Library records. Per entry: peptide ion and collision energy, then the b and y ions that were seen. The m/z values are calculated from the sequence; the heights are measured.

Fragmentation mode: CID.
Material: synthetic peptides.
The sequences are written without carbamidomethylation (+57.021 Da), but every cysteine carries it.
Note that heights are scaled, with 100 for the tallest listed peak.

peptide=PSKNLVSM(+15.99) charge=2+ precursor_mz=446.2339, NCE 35
(166.0532, 45) <y1>
(185.0921, 7) <b2>
(253.0853, 99) <y2>
(313.1870, 13) <b3>
(320.1949, 4) <b6++>
(352.1537, 34) <y3>
(354.1915, 3) <y6++>
(363.7109, 5) <b7++>
(397.7075, 2) <y7++>
(427.2299, 13) <b4>
(465.2378, 3) <y4>
(540.3140, 24) <b5>
(579.2807, 4) <y5>
(639.3824, 100) <b6>
(707.3756, 22) <y6>
(726.4145, 37) <b7>
(794.4077, 32) <y7>

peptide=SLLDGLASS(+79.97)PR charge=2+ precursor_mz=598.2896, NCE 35
(175.1190, 4) <y1>
(201.1234, 23) <b2>
(272.1717, 65) <y2>
(314.2074, 16) <b3>
(355.6653, 4) <y6++>
(384.1760, 1) <y7++>
(429.2344, 30) <b4>
(439.1701, 64) <y3>
(441.6895, 7) <y8++>
(486.2558, 15) <b5>
(498.2315, 73) <y9++>
(526.2021, 100) <y4>
(554.7736, 10) <y10++>
(670.3770, 58) <b7>
(710.3233, 16) <y6>
(757.4091, 41) <b8>
(767.3447, 46) <y7>
(882.3717, 62) <y8>
(924.4074, 9) <b9>
(995.4557, 33) <y9>
(1021.4601, 2) <b10>

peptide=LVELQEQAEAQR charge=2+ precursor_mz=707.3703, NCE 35
(213.1598, 14) <b2>
(303.1775, 20) <y2>
(342.2024, 35) <b3>
(374.2146, 88) <y3>
(455.2864, 26) <b4>
(480.2307, 3) <y8++>
(503.2572, 87) <y4>
(536.7727, 8) <y9++>
(574.2944, 66) <y5>
(583.3450, 39) <b5>
(601.2940, 56) <y10++>
(650.8282, 7) <y11++>
(702.3529, 9) <y6>
(712.3876, 2) <b6>
(831.3955, 100) <y7>
(840.4462, 36) <b7>
(911.4833, 46) <b8>
(959.4541, 90) <y8>
(1040.5259, 65) <b9>
(1072.5382, 64) <y9>
(1111.5630, 31) <b10>
(1201.5808, 35) <y10>
(1239.6216, 32) <b11>

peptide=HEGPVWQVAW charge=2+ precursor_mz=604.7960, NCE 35
(205.0972, 36) <y1>
(276.1343, 25) <y2>
(324.1302, 5) <b3>
(375.2027, 8) <y3>
(417.6983, 2) <b7++>
(421.1830, 2) <b4>
(467.2325, 15) <b8++>
(503.2613, 100) <y4>
(520.2514, 16) <b5>
(689.3406, 14) <y5>
(706.3307, 17) <b6>
(788.4090, 5) <y6>
(834.3893, 16) <b7>
(933.4577, 41) <b8>
(1004.4948, 83) <b9>

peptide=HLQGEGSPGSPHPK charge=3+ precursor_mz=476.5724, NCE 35
(244.1656, 7) <y2>
(251.1503, 2) <b2>
(283.1583, 3) <y5++>
(311.6690, 2) <y6++>
(355.1668, 8) <b7++>
(360.1954, 100) <y7++>
(379.2088, 2) <b3>
(381.2245, 2) <y3>
(403.7114, 5) <y8++>
(432.2039, 4) <b9++>
(565.2729, 10) <b5>
(589.2834, 3) <y12++>
(592.7758, 15) <b12++>
(622.2944, 20) <b6>
(645.8255, 2) <y13++>
(709.3264, 37) <b7>
(719.3835, 27) <y7>
(863.4006, 1) <b9>

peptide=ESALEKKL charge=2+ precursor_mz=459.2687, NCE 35
(132.1019, 4) <y1>
(217.0819, 5) <b2>
(259.1708, 3) <y4++>
(260.1969, 35) <y2>
(288.1190, 10) <b3>
(315.7129, 5) <y5++>
(329.6740, 2) <b6++>
(351.2314, 28) <y6++>
(388.2918, 100) <y3>
(393.7214, 74) <b7++>
(394.7475, 74) <y7++>
(401.2031, 11) <b4>
(517.3344, 35) <y4>
(530.2457, 27) <b5>
(630.4185, 25) <y5>
(658.3406, 6) <b6>
(701.4556, 29) <y6>
(786.4356, 39) <b7>
(788.4876, 5) <y7>

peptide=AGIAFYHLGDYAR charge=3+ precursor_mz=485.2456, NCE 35
(242.1499, 10) <b3>
(313.1870, 7) <b4>
(409.2194, 2) <y3>
(416.2090, 4) <y7++>
(460.2554, 5) <b5>
(497.7407, 21) <y8++>
(571.2749, 77) <y9++>
(581.2678, 3) <y5>
(606.7935, 100) <y10++>
(663.3355, 24) <y11++>
(691.8462, 21) <y12++>
(694.3519, 2) <y6>

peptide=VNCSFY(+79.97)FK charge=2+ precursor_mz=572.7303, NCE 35
(214.1186, 31) <b2>
(294.1812, 21) <y2>
(374.1493, 38) <b3>
(461.1813, 5) <b4>
(466.1746, 47) <y6++>
(523.1961, 60) <y7++>
(537.2109, 45) <y3>
(608.2497, 9) <b5>
(684.2793, 47) <y4>
(771.3113, 100) <y5>
(851.2794, 12) <b6>
(931.3420, 95) <y6>
(998.3478, 6) <b7>
(1045.3849, 16) <y7>

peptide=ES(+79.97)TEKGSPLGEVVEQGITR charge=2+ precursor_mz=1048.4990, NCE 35
(389.2507, 3) <y3>
(398.0959, 1) <b3>
(446.2722, 11) <y4>
(527.1385, 1) <b4>
(574.3307, 20) <y5>
(647.7817, 3) <b12++>
(649.3591, 1) <y12++>
(655.2335, 2) <b5>
(692.8752, 1) <y13++>
(703.3734, 29) <y6>
(721.3859, 2) <y14++>
(761.8373, 1) <b14++>
(785.4334, 65) <y15++>
(799.2869, 1) <b7>
(802.4418, 22) <y7>
(825.8666, 3) <b15++>
(849.9547, 92) <y16++>
(854.3773, 5) <b16++>
(900.4785, 5) <y17++>
(901.5101, 16) <y8>
(961.4432, 2) <b18++>
(1009.4238, 7) <b9>
(1030.5527, 100) <y9>
(1087.5742, 19) <y10>
(1200.6583, 2) <y11>
(1294.5563, 2) <b12>
(1297.7111, 47) <y12>
(1384.7430, 7) <y13>
(1441.7645, 45) <y14>
(1522.6672, 1) <b14>
(1921.8790, 1) <b18>

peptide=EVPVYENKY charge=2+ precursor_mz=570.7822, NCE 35
(182.0812, 7) <y1>
(229.1183, 8) <b2>
(310.1761, 2) <y2>
(408.2003, 2) <y6++>
(424.2191, 9) <y3>
(425.2395, 2) <b4>
(456.7267, 100) <y7++>
(480.2453, 8) <b8++>
(553.2617, 24) <y4>
(716.3250, 16) <y5>
(717.3454, 5) <b6>
(815.3934, 1) <y6>
(912.4462, 39) <y7>
(959.4833, 8) <b8>

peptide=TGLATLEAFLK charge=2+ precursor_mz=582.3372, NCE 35
(260.1969, 6) <y2>
(272.1605, 29) <b3>
(343.1976, 25) <b4>
(360.7182, 6) <y6++>
(407.2653, 15) <y3>
(411.2420, 1) <y7++>
(444.2453, 11) <b5>
(446.7606, 8) <y8++>
(478.3024, 19) <y4>
(503.3026, 14) <y9++>
(531.8134, 2) <y10++>
(557.3293, 11) <b6>
(607.3450, 38) <y5>
(686.3719, 7) <b7>
(720.4291, 55) <y6>
(757.4091, 8) <b8>
(821.4767, 100) <y7>
(892.5139, 91) <y8>
(904.4775, 7) <b9>
(1005.5979, 11) <y9>
(1017.5615, 11) <b10>
(1062.6194, 2) <y10>

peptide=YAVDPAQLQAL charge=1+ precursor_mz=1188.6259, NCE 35
(449.2031, 2) <b4>
(572.3402, 6) <y5>
(617.2930, 3) <b6>
(643.3774, 2) <y6>
(740.4301, 64) <y7>
(745.3515, 29) <b7>
(855.4570, 12) <y8>
(858.4356, 62) <b8>
(954.5255, 4) <y9>
(986.4942, 71) <b9>
(1057.5312, 100) <b10>

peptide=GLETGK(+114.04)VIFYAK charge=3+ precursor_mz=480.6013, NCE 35
(171.1128, 11) <b2>
(218.1499, 2) <y2>
(264.6445, 5) <y4++>
(300.1554, 5) <b3>
(321.1865, 22) <y5++>
(350.6848, 6) <b6++>
(370.7207, 7) <y6++>
(381.2133, 11) <y3>
(400.2191, 25) <b7++>
(401.2031, 9) <b4>
(456.7611, 25) <b8++>
(458.2245, 3) <b5>
(491.7896, 2) <y7++>
(520.3004, 10) <y8++>
(528.2817, 61) <y4>
(530.2953, 6) <b9++>
(570.8242, 15) <y9++>
(611.8270, 2) <b10++>
(635.3455, 100) <y10++>
(641.3657, 40) <y5>
(647.3455, 1) <b11++>
(700.3624, 6) <b6>
(740.4341, 7) <y6>
(799.4308, 14) <b7>
(912.5149, 2) <b8>
(1039.5935, 1) <y8>
(1140.6411, 1) <y9>

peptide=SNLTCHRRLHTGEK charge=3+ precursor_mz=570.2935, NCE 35
(202.0822, 5) <b2>
(315.1663, 1) <b3>
(333.1768, 1) <y3>
(416.2140, 1) <b4>
(434.2245, 5) <y4>
(498.7885, 2) <y8++>
(513.2565, 3) <b8++>
(638.3280, 15) <b10++>
(647.3333, 5) <y10++>
(688.8519, 10) <b11++>
(697.8571, 22) <y11++>
(717.3625, 14) <b12++>
(754.3992, 24) <y12++>
(781.8839, 100) <b13++>
(811.4206, 4) <y13++>